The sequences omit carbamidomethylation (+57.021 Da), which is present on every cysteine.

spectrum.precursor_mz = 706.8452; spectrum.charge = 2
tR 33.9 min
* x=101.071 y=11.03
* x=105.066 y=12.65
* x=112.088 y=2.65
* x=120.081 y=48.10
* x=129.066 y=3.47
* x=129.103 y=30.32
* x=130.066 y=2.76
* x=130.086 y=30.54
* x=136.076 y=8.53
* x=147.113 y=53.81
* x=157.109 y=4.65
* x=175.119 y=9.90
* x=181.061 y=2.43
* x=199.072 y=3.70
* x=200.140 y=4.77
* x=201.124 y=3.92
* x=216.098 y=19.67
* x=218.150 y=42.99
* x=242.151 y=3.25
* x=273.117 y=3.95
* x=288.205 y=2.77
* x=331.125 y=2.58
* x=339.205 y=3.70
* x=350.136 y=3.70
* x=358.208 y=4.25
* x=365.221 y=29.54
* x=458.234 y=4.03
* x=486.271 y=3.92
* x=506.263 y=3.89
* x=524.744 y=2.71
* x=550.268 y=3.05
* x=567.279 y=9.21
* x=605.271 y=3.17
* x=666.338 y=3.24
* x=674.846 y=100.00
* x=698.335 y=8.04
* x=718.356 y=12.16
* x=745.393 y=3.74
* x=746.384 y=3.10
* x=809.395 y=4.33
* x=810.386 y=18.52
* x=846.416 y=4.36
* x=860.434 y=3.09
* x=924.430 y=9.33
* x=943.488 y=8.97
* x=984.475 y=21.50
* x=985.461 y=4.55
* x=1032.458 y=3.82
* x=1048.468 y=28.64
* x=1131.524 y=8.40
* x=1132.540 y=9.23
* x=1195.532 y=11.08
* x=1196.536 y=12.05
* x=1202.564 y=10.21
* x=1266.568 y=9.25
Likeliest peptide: RTAEM(+15.99)IQSDFAK, 99%
Precursor error: -0.5 ppm | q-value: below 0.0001 | Neutral mass: 1411.676 Da | Residues the ladder does not order: R1-E4, S8-D9
Assignments: y1 +K 147.113 | y2 +A 218.150 | y3 +F 365.221 | y5 +SD 567.279 | b4 458.234 | b5 +M(+15.99) 605.271 | b6 +I 718.356 | b7 +Q 846.416 | b9 +SD 1048.468 | b9++ 524.744 | b10 +F 1195.532 | b11 +A 1266.568 | y1-H2O 129.103 | y1-NH3 130.086 | y2-H2O 200.140 | y2-NH3 201.124 | b9-CH4SO 984.475 | precursor-CH4SO++ 674.846 | precursor-NH3++ 698.335 | internal QS 216.098 | internal IQ 242.151 | internal QSD 331.125 | internal SDF 350.136 | Q immonium 101.071 | R-NH3 immonium 112.088 | F immonium 120.081 | b10 isotope 1196.536

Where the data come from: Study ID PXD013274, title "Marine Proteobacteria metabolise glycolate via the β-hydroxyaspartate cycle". The biological source of the sample is Paracoccus denitrificans PD1222. Experimental condition: strain: PD1222; material: cells; time: mid-exponential phase; extract: SDS lysate, tryptic peptides (SP3). Digestion protease: trypsin. Measurements were performed with Q Exactive as the instrument.